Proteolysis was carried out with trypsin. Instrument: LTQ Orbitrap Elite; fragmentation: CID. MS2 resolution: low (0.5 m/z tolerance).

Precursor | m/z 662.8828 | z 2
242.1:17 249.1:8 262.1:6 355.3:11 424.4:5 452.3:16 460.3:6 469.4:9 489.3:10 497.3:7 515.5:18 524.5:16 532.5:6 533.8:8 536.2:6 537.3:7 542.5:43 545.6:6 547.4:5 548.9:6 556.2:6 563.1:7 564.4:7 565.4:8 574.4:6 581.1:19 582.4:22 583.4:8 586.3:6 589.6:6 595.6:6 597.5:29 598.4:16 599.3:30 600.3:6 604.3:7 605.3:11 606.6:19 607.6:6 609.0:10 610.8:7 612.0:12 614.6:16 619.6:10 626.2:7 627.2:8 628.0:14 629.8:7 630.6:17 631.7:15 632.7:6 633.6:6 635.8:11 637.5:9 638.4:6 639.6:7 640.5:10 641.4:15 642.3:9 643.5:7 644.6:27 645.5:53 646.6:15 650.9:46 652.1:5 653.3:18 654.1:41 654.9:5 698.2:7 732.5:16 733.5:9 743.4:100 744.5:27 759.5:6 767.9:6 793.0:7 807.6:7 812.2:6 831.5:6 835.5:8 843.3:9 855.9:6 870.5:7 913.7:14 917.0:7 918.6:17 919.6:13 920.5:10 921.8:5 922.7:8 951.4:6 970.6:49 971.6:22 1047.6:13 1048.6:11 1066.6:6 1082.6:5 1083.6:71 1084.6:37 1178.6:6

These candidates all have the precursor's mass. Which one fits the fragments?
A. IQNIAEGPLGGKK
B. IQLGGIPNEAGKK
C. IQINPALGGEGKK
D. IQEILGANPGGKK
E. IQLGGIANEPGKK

The answer is B. Compare the matched b and y ions: 8 for A, 16 for B, 12 for C, 9 for D and 14 for E.

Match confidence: firm, 99%
Annotated peaks:
* 242.1 = b2
* 355.3 = b3
* 452.3 = b5-17
* 469.4 = b5
* 542.5 = y11^2+
* 564.4 = b6-18
* 565.4 = b6-17
* 582.4 = b6
* 583.4 = b6 iso1
* 606.6 = y12^2+
* 654.1 = p-18^2+
* 743.4 = y7
* 744.5 = y7 iso1
* 970.6 = y10
* 971.6 = y10 iso1
* 1066.6 = y11-17
* 1083.6 = y11
* 1084.6 = y11 iso1
* 1178.6 = b12